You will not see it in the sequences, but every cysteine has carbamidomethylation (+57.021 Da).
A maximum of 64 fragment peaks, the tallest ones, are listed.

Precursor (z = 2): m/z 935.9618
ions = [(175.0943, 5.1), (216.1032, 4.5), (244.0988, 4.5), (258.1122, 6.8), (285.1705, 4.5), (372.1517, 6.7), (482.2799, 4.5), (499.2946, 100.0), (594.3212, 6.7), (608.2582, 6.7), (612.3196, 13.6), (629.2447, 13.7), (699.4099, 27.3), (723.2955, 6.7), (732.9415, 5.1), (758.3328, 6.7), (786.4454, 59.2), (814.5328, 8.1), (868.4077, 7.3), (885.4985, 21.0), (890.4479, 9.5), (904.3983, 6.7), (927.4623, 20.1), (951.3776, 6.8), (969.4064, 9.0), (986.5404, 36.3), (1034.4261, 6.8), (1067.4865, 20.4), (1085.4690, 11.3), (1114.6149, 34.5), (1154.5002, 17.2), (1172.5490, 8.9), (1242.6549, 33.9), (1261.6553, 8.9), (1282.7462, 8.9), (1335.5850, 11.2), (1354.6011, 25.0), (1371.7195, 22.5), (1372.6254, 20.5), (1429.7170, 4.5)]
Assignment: NEQQEQQTVSSLPVQR - 99%
Modified residues: none; Formula: C76H127N25O30; Theoretical neutral mass: 1869.9181 Da; Precursor mass error: -4.8 ppm; Share of listed intensity explained: 79%; Cleavages seen: 10 of 15; Measured neutral mass: 1869.909 Da
Marked peaks: 499.29 -> y4+ | 699.41 -> y6+ | 786.45 -> y7+ | 885.50 -> y8+ | 986.54 -> y9+ | 1114.61 -> y10+ | 1242.65 -> y11+ | 1371.72 -> y12+ | 244.10 -> b2+ | 372.15 -> b3+ | 629.24 -> b5+ | 1085.47 -> b9+ | 1172.55 -> b10+ | 1372.63 -> b12+ | 285.17 -> y2-H2O+ | 482.28 -> y4-NH3+ | 969.41 -> b8-NH3+ | 1067.49 -> b9-H2O+ | 1154.50 -> b10-H2O+ | 1354.60 -> b12-H2O+ | 216.10 -> a2+ | 927.46 -> parent-NH3++

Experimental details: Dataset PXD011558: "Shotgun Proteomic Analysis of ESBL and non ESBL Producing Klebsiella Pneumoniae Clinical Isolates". Sample organism: Klebsiella pneumoniae subsp. pneumoniae KP5-1. Proteins reduced with DTT, alkylated with iodoacetamide and digested overnight with trypsin at 37°C; analysed by shotgun LC-MS/MS on a TripleTOF 5600. Digestion was done with trypsin. For these measurements the instrument was TripleTOF 5600.